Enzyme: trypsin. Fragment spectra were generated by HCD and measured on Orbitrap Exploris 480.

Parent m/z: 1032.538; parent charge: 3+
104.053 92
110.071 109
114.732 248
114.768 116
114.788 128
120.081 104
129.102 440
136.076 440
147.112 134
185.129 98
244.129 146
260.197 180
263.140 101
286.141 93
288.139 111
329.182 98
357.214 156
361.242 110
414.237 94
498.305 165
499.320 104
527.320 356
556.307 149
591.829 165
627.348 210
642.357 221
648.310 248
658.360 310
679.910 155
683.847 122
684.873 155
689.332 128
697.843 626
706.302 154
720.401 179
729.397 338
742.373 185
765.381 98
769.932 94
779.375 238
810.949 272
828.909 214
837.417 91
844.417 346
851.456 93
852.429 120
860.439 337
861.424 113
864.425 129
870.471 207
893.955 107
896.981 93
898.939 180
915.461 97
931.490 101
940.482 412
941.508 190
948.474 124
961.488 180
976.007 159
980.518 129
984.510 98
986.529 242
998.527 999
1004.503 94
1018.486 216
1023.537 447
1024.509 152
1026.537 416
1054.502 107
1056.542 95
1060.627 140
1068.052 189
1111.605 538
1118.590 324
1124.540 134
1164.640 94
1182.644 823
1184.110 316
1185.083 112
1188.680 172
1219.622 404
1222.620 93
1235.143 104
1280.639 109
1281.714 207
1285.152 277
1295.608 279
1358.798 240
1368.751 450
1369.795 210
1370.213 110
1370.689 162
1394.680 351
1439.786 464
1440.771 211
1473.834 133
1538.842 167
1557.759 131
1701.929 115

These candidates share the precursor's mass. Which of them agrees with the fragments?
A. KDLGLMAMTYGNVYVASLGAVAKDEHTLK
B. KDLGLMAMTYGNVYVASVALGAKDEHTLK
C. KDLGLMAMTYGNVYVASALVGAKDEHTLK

Chosen: B (KDLGLMAMTYGNVYVASVALGAKDEHTLK).

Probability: 99%
Fragment annotation: 104.053 = immonium M; 110.071 = immonium H; 129.102 = y1-H2O; 136.076 = immonium Y; 147.112 = y1; 185.129 = int. AL; 244.129 = b2; 260.197 = y2; 263.140 = int. VY; 286.141 = int. DLG; 329.182 = int. ASVA; 357.214 = b3; 361.242 = y3; 414.237 = b4; 498.305 = y4; 527.320 = b5; 556.307 = y10++; 591.829 = y11++; 627.348 = y5; 648.310 = b12++; 658.360 = b6; 684.873 = y13++; 689.332 = b13-NH3++; 697.843 = b13++; 720.401 = y14++; 729.397 = b7; 742.373 = y6; 769.932 = y15++; 779.375 = b14++; 828.909 = b15++; 851.456 = y16++; 860.439 = b8; 864.425 = b16++; 870.471 = y7; 898.939 = b17-H2O++; 941.508 = y8; 948.474 = b18-H2O++; 961.488 = b9; 980.518 = y9-H2O; 986.529 = y19++; 998.527 = y9; 1026.537 = parent-H2O+++; 1068.052 = y20++; 1111.605 = y10; 1118.590 = y21++; 1124.540 = b10; 1164.640 = y11-H2O; 1182.644 = y11; 1184.110 = y22++; 1219.622 = y23++; 1235.143 = b24++; 1281.714 = y12; 1285.152 = y24++; 1295.608 = b12; 1368.751 = y13; 1370.213 = y26++; 1394.680 = b13; 1439.786 = y14; 1538.842 = y15; 1557.759 = b14; 1701.929 = y16